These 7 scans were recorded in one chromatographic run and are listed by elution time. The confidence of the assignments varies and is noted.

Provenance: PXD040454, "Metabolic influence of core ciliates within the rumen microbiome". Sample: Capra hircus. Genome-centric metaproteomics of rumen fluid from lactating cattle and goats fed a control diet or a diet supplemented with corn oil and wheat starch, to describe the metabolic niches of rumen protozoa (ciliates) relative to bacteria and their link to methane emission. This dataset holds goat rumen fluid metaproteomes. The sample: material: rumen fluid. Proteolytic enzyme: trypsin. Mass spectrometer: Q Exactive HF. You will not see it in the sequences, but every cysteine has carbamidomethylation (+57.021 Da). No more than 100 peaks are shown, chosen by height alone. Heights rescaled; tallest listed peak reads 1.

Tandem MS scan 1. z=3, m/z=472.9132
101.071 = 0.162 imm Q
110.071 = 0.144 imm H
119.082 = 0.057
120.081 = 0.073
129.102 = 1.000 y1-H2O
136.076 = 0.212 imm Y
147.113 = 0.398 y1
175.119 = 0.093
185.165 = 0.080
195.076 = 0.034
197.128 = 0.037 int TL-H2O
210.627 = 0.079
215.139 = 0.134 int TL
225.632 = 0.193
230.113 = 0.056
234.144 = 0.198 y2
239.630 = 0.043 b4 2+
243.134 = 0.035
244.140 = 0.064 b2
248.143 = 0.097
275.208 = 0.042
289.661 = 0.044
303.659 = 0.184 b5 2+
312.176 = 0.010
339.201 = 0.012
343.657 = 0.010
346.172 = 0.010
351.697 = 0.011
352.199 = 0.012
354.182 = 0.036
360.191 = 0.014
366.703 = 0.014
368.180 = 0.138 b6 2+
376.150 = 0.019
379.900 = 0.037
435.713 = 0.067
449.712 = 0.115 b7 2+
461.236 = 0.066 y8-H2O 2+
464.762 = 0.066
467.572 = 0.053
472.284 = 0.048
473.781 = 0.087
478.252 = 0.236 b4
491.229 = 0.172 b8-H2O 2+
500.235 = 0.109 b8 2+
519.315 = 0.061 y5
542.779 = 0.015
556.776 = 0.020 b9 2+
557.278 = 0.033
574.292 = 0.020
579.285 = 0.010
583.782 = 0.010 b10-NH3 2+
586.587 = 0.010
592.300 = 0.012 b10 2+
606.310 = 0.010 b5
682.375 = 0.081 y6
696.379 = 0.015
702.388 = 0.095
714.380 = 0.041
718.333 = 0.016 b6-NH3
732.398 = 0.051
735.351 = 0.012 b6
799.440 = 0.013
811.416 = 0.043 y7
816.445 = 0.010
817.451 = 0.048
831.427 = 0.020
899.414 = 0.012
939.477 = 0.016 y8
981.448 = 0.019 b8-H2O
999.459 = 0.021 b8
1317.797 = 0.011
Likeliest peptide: SRPHQEYTLASK (99%)

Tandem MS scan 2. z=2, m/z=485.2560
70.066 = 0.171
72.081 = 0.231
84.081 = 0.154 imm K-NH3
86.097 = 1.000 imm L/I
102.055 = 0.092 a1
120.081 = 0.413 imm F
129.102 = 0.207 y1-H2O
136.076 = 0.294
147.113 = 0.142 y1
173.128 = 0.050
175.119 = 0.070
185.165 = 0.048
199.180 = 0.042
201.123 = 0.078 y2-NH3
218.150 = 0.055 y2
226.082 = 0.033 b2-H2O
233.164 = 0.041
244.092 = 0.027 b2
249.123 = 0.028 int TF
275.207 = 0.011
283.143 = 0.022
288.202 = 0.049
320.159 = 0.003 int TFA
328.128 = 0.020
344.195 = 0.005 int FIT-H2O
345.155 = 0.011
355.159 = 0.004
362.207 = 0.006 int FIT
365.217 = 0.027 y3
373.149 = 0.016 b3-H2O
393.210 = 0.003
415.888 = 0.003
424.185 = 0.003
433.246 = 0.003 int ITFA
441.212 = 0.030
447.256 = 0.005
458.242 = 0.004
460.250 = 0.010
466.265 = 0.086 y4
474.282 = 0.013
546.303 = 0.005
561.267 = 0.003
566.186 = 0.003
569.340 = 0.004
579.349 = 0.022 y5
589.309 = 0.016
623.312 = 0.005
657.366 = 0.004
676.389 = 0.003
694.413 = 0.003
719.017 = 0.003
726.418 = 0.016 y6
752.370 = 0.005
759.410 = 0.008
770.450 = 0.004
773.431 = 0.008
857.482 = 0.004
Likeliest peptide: ENFITFAK (99%)

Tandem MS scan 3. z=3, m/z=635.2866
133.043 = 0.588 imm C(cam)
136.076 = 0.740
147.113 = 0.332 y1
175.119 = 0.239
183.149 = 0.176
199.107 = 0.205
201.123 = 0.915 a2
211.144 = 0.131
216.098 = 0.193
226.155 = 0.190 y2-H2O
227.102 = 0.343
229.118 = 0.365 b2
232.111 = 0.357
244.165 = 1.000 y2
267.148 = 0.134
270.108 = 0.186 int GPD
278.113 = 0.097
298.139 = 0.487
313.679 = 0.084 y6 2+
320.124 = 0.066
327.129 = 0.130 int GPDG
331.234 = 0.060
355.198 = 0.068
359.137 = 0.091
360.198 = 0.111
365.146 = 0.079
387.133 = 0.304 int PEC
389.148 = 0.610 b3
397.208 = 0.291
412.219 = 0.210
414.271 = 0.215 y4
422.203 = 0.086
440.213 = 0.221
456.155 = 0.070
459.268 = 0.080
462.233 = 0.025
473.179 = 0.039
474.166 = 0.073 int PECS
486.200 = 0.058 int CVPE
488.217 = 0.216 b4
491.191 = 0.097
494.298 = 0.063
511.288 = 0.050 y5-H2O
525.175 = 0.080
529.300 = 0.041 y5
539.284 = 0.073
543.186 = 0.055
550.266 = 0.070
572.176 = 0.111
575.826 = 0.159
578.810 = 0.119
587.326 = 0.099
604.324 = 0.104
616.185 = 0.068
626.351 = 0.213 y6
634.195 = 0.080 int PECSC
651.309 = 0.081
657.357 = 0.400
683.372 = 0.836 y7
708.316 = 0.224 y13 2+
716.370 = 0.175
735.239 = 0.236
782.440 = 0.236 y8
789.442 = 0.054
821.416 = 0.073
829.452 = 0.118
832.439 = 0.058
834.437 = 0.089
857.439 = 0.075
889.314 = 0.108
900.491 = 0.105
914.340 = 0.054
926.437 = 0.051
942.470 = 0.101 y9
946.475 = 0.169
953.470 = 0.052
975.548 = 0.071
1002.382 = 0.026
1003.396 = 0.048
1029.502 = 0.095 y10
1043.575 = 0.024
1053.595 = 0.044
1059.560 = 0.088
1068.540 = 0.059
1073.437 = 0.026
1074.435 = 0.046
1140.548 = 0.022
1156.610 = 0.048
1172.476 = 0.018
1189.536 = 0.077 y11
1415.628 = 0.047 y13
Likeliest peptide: DICVPECSCVGPDGLPK at M+1 (99%)

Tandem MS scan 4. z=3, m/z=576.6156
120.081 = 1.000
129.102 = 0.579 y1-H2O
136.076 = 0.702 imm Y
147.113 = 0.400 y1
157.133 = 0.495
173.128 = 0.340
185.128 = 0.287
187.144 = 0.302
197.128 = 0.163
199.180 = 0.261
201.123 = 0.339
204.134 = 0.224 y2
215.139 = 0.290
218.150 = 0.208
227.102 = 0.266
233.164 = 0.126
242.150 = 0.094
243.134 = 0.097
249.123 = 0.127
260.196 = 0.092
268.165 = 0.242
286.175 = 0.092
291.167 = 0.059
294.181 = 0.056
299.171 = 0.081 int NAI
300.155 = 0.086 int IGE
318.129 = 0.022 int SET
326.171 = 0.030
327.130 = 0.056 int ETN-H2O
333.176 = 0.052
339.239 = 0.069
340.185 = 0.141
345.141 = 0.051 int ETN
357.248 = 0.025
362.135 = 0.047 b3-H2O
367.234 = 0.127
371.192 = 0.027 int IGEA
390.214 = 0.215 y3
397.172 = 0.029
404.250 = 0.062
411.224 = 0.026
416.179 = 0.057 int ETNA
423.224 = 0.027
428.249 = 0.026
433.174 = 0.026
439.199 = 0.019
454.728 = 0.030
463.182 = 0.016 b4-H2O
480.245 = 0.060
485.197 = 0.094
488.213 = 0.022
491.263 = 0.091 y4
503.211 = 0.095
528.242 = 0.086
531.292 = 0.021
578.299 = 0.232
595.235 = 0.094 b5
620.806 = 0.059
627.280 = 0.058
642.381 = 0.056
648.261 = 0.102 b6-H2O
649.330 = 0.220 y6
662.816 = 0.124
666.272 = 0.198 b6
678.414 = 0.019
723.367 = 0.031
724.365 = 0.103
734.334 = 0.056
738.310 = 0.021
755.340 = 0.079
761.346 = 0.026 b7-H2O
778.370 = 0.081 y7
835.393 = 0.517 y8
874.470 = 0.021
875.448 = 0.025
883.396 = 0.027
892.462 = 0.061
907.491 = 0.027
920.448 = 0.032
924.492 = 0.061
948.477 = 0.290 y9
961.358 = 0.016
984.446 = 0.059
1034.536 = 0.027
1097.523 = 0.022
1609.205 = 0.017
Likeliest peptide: YSETNAIIGEASTWGK at M+1 (99%)

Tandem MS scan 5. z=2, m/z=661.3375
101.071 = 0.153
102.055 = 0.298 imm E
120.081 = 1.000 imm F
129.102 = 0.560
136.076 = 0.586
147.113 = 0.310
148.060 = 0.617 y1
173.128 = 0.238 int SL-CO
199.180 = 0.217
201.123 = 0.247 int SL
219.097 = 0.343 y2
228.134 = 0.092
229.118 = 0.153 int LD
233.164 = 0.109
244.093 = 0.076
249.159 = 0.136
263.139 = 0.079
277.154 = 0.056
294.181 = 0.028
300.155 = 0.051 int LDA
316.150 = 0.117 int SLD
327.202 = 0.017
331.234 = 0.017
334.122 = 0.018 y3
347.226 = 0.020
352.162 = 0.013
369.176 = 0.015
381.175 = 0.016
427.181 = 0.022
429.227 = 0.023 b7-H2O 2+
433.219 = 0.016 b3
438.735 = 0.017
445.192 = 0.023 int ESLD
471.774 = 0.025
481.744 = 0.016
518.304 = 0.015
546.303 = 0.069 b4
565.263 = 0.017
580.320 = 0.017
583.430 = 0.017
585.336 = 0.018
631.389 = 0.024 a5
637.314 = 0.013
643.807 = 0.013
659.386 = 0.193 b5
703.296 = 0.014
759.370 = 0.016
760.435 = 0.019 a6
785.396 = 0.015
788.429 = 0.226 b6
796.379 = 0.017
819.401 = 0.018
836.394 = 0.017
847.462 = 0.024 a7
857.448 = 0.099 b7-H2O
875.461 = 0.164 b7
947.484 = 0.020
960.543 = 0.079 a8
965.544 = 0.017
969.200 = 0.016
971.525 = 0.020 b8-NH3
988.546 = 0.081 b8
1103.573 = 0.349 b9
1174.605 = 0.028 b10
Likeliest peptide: FRELLESLDAE (99%)

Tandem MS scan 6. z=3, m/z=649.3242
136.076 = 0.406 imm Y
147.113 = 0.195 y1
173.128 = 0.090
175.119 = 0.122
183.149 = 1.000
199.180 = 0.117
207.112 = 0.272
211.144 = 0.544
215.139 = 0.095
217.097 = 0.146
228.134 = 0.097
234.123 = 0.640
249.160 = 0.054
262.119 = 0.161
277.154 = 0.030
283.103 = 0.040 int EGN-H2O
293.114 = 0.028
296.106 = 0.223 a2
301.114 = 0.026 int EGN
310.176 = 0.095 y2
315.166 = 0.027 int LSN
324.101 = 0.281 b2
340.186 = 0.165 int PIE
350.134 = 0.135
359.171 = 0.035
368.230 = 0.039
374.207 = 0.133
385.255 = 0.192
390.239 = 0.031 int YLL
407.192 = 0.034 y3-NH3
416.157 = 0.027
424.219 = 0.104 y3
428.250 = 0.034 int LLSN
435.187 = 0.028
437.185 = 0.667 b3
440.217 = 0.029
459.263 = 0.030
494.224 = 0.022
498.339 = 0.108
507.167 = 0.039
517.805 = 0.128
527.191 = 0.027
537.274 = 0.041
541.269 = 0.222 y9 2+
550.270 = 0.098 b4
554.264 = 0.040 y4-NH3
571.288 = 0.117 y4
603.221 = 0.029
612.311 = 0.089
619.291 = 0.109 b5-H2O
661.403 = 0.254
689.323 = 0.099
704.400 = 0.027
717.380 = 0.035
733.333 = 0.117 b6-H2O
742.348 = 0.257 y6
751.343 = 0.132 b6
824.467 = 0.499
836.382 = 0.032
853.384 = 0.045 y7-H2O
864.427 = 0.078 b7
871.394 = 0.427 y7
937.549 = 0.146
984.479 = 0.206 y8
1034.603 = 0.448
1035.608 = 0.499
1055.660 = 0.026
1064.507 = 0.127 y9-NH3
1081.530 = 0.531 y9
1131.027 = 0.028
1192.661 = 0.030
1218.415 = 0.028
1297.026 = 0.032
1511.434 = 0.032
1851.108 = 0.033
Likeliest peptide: CYLLSNIPIEGNFNYK at M+1 (99%)

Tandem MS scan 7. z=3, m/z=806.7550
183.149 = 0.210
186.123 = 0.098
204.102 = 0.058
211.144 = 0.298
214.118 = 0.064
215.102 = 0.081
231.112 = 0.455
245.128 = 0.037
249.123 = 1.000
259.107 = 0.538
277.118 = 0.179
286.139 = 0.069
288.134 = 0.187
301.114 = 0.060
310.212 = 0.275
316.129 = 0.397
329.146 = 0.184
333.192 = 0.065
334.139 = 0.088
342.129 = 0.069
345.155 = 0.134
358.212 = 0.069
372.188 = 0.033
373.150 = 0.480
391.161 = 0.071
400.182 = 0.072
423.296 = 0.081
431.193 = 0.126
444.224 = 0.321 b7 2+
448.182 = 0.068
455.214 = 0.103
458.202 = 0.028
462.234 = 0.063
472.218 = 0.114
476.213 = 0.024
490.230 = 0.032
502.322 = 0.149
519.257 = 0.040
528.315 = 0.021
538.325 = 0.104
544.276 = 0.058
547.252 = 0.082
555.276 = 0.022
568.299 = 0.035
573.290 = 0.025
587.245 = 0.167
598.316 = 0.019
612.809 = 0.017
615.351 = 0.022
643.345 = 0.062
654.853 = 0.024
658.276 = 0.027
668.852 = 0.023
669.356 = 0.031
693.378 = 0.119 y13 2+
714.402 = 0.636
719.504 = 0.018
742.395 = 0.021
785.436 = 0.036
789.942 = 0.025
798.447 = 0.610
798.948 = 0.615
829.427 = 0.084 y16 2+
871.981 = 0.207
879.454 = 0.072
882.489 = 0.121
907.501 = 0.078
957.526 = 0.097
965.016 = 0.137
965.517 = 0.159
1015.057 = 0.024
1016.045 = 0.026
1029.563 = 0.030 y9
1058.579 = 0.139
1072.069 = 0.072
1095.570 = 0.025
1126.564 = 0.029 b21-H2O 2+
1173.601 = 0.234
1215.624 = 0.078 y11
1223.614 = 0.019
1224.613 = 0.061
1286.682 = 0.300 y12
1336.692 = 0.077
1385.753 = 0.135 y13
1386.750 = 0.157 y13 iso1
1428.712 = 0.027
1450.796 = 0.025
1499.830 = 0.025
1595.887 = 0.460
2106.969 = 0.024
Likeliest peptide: KQCQTLQGSVADAEQRGEVALK at M+2 (25%)